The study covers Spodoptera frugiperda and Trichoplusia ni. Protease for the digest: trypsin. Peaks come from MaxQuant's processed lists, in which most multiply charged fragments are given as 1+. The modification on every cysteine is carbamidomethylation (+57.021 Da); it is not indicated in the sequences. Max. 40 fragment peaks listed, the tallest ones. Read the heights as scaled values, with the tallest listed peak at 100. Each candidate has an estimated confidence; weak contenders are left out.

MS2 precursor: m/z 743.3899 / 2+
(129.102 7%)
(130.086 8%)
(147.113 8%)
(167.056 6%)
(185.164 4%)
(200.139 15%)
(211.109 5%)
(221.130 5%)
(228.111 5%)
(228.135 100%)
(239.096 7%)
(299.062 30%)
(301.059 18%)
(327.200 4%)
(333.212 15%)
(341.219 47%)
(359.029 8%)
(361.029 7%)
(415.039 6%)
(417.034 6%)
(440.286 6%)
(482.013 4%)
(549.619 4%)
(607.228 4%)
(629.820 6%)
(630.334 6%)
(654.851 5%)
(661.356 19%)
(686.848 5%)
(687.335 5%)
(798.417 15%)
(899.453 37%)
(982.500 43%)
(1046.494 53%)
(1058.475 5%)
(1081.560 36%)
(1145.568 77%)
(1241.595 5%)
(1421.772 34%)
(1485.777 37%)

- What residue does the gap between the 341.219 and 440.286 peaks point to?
  They sit 99.067 apart, and that matches valine (V) (residue mass 99.068).

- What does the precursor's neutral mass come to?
  With 1.00728 as the proton mass, (m/z − 1.00728) × 2 = 1484.765 Da.

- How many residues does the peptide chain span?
  It contains 13 residues.

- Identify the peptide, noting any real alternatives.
  - INIVM[Oxidation]THNVDSVK: 99%

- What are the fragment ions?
  m/z 147.11: y1
m/z 333.21: y3
m/z 661.36: y6
m/z 798.42: y7
m/z 899.45: y8
m/z 1046.49: y9
m/z 1145.57: y10
m/z 629.82: y11 2+
m/z 686.85: y12 2+
m/z 228.14: b2
m/z 341.22: b3
m/z 440.29: b4
m/z 129.10: y1-H2O
m/z 130.09: y1-NH3
m/z 982.50: y9-CH4SO
m/z 1081.56: y10-CH4SO
m/z 654.85: y12-CH4SO 2+
m/z 211.11: b2-NH3
m/z 200.14: a2
m/z 1485.78: prec
m/z 327.20: internal NIV

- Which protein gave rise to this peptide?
  dihydrofolate reductase (LOC113504124, A0A7E5WNX6, Trichoplusia ni), residues 72 to 84 (other genes whose proteins hold it: 1).

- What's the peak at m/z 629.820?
  The peak at m/z 629.820 is the ion y11 2+, which here means the last 11 residues (IVMTHNVDSVK), charge 2+.

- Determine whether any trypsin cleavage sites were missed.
  No.

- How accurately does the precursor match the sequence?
  theoretical_mz=743.3901; error=-0.3 ppm.